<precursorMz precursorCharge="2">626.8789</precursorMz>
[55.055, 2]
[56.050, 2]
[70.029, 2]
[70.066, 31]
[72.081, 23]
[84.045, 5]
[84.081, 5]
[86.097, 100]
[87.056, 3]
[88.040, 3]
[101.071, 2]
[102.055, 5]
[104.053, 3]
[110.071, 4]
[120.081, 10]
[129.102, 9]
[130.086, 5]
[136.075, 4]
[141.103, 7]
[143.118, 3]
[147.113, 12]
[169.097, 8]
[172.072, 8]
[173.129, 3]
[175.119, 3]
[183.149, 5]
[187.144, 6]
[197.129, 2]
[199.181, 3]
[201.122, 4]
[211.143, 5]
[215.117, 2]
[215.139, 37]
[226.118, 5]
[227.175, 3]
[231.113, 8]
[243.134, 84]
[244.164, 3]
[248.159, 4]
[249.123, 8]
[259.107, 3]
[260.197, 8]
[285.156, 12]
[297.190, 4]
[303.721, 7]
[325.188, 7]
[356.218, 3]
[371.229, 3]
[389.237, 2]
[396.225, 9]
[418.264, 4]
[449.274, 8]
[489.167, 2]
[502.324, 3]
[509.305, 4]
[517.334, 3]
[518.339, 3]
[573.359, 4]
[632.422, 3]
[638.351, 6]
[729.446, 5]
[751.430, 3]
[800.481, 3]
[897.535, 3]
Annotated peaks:
86.10  imm. L/I
243.13  b(2)
215.14  a(2)
70.07  imm. P
72.08  imm. V
147.11  y(1)
129.10  y(1)-H2O
396.23  internal PAGVA
169.10  internal PA
449.27  y(9)++
260.20  y(2)
141.10  internal PA-CO
325.19  internal PAGV
102.06  imm. E
84.08  imm. K-NH3
211.14  internal LP
729.45  y(7)
183.15  internal LP-CO
226.12  internal PAG
130.09  y(1)-NH3
84.05  imm. E-H2O
509.31  internal PAGVAI
573.36  y(5)
502.32  y(4)
356.22  b(3)
897.54  y(9)
800.48  y(8)
371.23  y(3)-H2O
751.43  b(8)
389.24  y(3)
Candidates:
* LELPAGVAIEIK: 0.99
Modified residues: none; Elemental formula: C58H101N13O17; Precursor mass error: -0.5 ppm; Share of listed intensity explained: 74%; Protein match: Small ribosomal subunit protein uS10 (rpsJ, A0A3F3HGQ8); Protein's organism: Fructobacillus tropaeoli; Neutral mass: 1251.743 Da; Order taken from the database: L1-E2, G6-V7

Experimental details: The sample comes from Fructobacillus tropaeoli. Proteolysis: trypsin. Fragment spectra were generated by HCD and measured on Q Exactive HF.